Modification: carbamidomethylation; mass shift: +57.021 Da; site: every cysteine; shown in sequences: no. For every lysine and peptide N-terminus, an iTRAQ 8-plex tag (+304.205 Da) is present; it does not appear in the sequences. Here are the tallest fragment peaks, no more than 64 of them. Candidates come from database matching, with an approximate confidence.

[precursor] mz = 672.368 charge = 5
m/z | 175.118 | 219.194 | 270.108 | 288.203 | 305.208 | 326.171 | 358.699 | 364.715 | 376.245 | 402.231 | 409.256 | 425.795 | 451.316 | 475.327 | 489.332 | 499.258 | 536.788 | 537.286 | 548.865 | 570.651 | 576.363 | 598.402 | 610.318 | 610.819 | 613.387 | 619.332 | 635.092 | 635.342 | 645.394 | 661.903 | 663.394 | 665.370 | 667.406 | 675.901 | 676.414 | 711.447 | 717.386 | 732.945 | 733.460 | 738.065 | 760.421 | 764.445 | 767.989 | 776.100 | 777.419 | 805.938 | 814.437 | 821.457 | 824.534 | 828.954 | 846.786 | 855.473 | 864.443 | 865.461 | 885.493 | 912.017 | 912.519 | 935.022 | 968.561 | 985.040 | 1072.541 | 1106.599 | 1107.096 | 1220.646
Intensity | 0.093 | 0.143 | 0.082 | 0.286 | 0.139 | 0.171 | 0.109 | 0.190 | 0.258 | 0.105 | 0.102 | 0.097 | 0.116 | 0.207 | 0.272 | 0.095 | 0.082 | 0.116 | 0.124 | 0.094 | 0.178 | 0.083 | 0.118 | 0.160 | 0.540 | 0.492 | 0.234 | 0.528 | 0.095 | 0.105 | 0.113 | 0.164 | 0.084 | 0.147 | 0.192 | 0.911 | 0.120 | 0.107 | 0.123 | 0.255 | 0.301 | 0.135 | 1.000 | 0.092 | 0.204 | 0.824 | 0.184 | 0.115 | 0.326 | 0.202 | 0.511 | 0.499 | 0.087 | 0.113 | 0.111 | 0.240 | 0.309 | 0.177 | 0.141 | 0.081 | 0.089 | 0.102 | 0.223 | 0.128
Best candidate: ALSSTGPDIDEVVIHPLVLLSVADHYHR
Certainty: 90%
Mods: only the fixed ones | Monoisotopic mass: 3356.8035 Da | Matched intensity: 21% | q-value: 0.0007 | Order not shown by the fragments: D8-I9, D10-V12, P16-H27
Annotated peaks:
m/z 175.118: y1
m/z 376.245: b1
m/z 489.332: b2
m/z 576.363: b3
m/z 645.394: b4-H2O
m/z 663.394: b4
m/z 738.065: y19^3+
m/z 760.421: y13^2+
m/z 764.445: b5
m/z 821.457: b6
m/z 828.954: y14^2+
m/z 865.461: y23^3+
m/z 885.493: y15^2+
m/z 935.022: y16^2+
m/z 1106.599: y19^2+
m/z 1107.096: y19^2+ isotope
m/z 1220.646: y21^2+

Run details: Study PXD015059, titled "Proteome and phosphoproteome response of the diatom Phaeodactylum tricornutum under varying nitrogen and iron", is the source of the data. The sample derives from Phaeodactylum tricornutum. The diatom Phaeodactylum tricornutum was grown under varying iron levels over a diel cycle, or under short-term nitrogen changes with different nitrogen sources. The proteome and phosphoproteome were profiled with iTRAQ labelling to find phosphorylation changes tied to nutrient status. Trypsin digestion, iTRAQ 8-plex labelling, fractionation, IMAC phosphopeptide enrichment for phospho runs, LC-MS/MS on LTQ Orbitrap Velos or Velos Pro. Experimental condition: material: cells. Proteins were cut into peptides with trypsin. Measurements were performed with LTQ Orbitrap Velos as the instrument.